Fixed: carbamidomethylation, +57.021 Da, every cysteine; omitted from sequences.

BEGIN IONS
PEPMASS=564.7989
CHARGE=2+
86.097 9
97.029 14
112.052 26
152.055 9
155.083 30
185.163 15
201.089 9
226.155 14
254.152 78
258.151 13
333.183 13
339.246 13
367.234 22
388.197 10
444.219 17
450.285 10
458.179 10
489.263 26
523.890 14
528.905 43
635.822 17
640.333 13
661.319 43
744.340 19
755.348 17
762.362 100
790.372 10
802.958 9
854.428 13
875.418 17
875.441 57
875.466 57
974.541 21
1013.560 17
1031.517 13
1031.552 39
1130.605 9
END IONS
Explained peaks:
86.097 → Imm-L/I
155.083 → b2
226.155 → a3
254.152 → b3
367.234 → b4
489.263 → y4
640.333 → b7
661.319 → y6
744.340 → y7-H2O
755.348 → b8
762.362 → y7
854.428 → b9
875.441 → y8
1031.552 → y10
Likeliest peptide: PGVITGDDVQK, 0.99
Modified residues: none
Monoisotopic mass: 1127.5823 Da
Explained intensity: 55%
Bonds covered: 8 of 10
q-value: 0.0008
Species: Escherichia coli
Neutral mass: 1127.583 Da
Residues whose order the peaks leave open: G6-D7, Q10-K11

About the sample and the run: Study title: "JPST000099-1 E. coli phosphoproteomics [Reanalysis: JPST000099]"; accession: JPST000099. Derived from Escherichia coli. Sample conditions: extract: phosphopeptide enrichment. Proteins were proteolysed with trypsin. Spectrometer: TripleTOF 5600.